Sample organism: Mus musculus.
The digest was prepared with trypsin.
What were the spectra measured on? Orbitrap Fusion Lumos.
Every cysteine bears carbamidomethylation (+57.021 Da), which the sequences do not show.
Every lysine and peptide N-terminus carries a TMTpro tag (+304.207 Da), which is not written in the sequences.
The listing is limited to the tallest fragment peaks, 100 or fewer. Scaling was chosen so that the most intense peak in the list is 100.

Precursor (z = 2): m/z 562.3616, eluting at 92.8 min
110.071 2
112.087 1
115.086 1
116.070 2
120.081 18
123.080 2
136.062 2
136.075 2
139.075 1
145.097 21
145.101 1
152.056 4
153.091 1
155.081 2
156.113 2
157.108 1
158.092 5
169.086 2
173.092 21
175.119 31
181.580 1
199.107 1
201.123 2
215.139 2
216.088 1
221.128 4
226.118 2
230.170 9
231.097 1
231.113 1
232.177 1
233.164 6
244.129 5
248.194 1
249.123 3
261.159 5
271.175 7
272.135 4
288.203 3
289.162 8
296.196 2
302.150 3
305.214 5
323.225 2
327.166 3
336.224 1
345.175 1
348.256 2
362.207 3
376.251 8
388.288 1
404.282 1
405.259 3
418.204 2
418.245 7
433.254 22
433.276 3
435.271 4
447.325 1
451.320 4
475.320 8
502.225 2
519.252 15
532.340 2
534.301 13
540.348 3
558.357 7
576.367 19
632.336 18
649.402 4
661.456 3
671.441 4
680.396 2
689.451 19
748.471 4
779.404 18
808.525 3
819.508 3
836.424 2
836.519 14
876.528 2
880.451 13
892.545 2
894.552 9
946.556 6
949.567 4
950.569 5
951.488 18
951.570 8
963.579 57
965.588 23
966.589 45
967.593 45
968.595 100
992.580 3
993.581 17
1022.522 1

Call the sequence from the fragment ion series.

Precursor neutral mass is 1122.709 Da (m/z 562.3616, charge state 2+).

The y ions, taken from the C-terminus, build up from water plus a proton (19.018):
y1 175.119: +156.101 = R
y2 288.203: +113.084 = L/I
y3 435.271: +147.068 = F
y5 649.402: +214.131 = a gap that fits L/I + T (order open)
y6 748.471: +99.069 = V
From the last y ion to the whole peptide (MH+): 375.24 = A with the terminal +304.21

From a start of one proton (1.007), the b ions read from the N-terminal end:
b1 376.251: +375.244 = A with the terminal +304.21
b2 475.320: +99.069 = V
b3 576.367: +101.047 = T
b4 689.451: +113.084 = L/I
b5 836.519: +147.068 = F
The last b ion falls 269.19 short of MH+ minus water, which corresponds to a gap that fits L/I + R (order open)

The spectrum is assigned to AVTIFIR, calculated mass 1122.709 Da. Note that the steps do not separate L from I.

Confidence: 0.99
Fragment ions: immonium R-NH3 (112.087), immonium F (120.081), y1-H2O (157.108), y1-NH3 (158.092), y1 (175.119), y2-NH3 (271.175), y2 (288.203), cleaved tag (305.214), a1 (348.256), int. TIF (362.207), b1 (376.251), y3-NH3 (418.245), y3 (435.271), a2 (447.325), b2 (475.320), b3-H2O (558.357), b3 (576.367), y5 (649.402), a4 (661.456), b4-H2O (671.441), b4 (689.451), y6 (748.471), a5 (808.525), b5 (836.519)